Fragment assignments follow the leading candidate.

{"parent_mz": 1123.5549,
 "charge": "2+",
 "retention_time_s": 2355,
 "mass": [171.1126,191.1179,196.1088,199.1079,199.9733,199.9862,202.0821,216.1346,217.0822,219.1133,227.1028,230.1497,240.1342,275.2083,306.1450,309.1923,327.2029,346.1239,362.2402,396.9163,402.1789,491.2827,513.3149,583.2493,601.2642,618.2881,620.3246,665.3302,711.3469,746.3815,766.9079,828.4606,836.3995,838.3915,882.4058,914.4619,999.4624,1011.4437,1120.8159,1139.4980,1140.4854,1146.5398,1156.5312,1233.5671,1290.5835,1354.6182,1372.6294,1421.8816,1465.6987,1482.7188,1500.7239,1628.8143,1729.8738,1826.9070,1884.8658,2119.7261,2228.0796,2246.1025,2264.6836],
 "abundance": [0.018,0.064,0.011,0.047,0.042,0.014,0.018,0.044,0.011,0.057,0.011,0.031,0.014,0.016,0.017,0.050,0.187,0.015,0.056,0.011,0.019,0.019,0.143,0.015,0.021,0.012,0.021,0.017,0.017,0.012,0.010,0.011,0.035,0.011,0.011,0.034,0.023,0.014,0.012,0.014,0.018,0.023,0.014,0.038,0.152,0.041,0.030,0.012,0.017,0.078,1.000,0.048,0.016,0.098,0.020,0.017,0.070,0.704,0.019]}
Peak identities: {"275.21": "y2 +KK", "362.24": "y3 +S", "491.28": "y4 +E", "620.32": "y5 +E", "836.40": "y7 +SE", "999.46": "y8 +Y", "1146.54": "y9 +F", "1233.57": "y10 +S", "1290.58": "y11 +G", "1500.72": "y13 +PI", "1628.81": "y14 +K", "1729.87": "y15 +T", "1826.91": "y16 +P", "219.11": "b2 +AF", "306.15": "b3 +S", "618.29": "b6 +NPT", "746.38": "b7 +K", "1884.87": "b17", "1482.72": "y13-H2O", "402.18": "b4-H2O", "601.26": "b6-NH3", "191.12": "a2", "2246.10": "prec", "171.11": "internal-IG", "199.11": "internal-PT", "202.08": "internal-SN", "216.13": "internal-SK", "217.08": "internal-SE", "230.15": "internal-TK", "309.19": "internal-PTK-H2O", "327.20": "internal-PTK", "346.12": "internal-SEE", "665.33": "internal-PIGSFY"}
Leading candidate: AFSNPTKPIGSFYSEEESKK [very high, 99%]
Modified residues: none
Molecular formula: C101H152N24O34
Calculated monoisotopic mass: 2245.0903 Da
Intensity explained: 83%
Bond coverage: 15 of 19
From protein: Carbamate kinase (yqeA, A0A0B7GV03)
Protein positions: 121-140
Residues the ladder does not order: A1-F2, P8-I9, S14-E15

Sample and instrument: Recorded for this sample: organism: Treponema phagedenis; material: cell pellet. Proteolysis: trypsin. What were the spectra measured on? Q Exactive.